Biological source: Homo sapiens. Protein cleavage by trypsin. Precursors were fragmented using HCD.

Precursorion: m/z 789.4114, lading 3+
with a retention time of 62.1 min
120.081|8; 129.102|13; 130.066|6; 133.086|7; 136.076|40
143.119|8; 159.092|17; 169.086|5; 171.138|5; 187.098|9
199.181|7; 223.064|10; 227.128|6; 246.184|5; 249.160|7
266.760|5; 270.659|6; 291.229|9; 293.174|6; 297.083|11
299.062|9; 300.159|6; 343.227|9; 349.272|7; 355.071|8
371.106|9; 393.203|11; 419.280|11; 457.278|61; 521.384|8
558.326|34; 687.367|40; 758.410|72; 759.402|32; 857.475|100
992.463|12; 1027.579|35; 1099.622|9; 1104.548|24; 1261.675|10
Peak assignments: [(246.184, "y2 +VK"), (457.278, "y4 +PN"), (558.326, "y5 +T"), (687.367, "y6 +E"), (758.410, "y7 +A"), (857.475, "y8 +V"), (1027.579, "y10 +GI"), (1261.675, "y12 +YA"), (1104.548, "b9"), (129.102, "y1-H2O"), (270.659, "y5-H2O++"), (136.076, "immonium Y"), (159.092, "immonium W")]
Best hit: YKDGNQVWLYAGIVAETPNVK at M+1 - highly likely, 90%
Mods: none
Elemental formula: C109H165N27O32
Share of listed intensity explained: 65%
Bond coverage: 8 of 20
Species: Homo sapiens
Residues the ladder does not order: Y1-L9, Y10-A11, G12-I13, P18-N19, V20-K21